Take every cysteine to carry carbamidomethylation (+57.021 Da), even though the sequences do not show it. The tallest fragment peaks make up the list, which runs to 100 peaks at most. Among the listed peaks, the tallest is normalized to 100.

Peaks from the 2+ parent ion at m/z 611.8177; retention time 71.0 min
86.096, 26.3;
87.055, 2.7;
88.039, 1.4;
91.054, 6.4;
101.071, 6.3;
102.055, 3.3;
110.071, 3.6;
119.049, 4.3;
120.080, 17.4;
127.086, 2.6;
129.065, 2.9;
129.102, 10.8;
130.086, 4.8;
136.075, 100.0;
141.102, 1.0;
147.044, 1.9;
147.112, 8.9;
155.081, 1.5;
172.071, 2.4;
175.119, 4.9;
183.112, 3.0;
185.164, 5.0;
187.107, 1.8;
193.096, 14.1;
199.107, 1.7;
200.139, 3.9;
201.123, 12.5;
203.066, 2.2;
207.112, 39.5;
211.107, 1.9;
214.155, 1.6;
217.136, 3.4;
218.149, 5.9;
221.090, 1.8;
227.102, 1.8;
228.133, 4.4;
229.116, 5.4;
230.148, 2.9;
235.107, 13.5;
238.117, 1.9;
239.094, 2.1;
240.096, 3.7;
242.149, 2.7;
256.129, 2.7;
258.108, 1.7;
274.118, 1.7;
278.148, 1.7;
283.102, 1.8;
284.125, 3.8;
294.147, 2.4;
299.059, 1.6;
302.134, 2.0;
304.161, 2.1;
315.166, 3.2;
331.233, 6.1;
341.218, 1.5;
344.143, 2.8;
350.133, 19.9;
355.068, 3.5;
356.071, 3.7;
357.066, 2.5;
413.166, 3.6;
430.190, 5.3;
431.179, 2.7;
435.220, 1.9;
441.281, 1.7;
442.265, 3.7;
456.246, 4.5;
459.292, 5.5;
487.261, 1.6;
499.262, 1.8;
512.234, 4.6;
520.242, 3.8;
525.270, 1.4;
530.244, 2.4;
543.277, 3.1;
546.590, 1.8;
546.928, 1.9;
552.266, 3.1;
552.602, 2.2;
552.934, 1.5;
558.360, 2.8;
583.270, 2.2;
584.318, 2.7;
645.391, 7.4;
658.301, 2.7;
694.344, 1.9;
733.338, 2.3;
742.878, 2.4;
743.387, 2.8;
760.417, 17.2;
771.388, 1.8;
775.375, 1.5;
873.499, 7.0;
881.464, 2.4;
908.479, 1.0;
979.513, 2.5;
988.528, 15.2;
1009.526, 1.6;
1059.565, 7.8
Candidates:
- YADIDSVQIAK (99%)
Chemical formula: C54H87N13O19
Monoisotopic mass: 1221.6241 Da
Error: -2.7 ppm
Intensity explained: 66%
Bonds covered: 10 of 10
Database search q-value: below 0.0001
Assigned peaks: immonium L/I = 86.096, immonium D = 88.039, immonium Q = 101.071, y1-H2O = 129.102, y1-NH3 = 130.086, immonium Y = 136.075, y1 = 147.112, internal SV = 187.107, y2-H2O = 200.139, y2-NH3 = 201.123, internal DS = 203.066, a2 = 207.112, internal QI-CO = 214.155, y2 = 218.149, internal VQ = 228.133, internal DI = 229.116, b2 = 235.107, internal QI = 242.149, internal DSV-H2O = 284.125, internal DSV = 302.134, internal SVQ = 315.166, y3 = 331.233, internal VQI = 341.218, internal DID = 344.143, b3 = 350.133, internal DSVQ = 430.190, internal DIDS = 431.179, y4-H2O = 441.281, y4-NH3 = 442.265, y4 = 459.292, y5 = 558.360, y6 = 645.391, y7-NH3 = 743.387, y7 = 760.417, y8 = 873.499, y9 = 988.528, y10 = 1059.565

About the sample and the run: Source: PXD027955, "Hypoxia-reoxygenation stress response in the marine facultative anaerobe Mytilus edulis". The origin of the sample is Mytilus edulis. Sample conditions: material: digestive gland mitochondria; extract: phosphoprotein enrichment; treatment: hypoxia-reoxygenation (10 min anoxia, 15 min reoxygenation). The digesting enzyme was trypsin. Instrument = Q Exactive.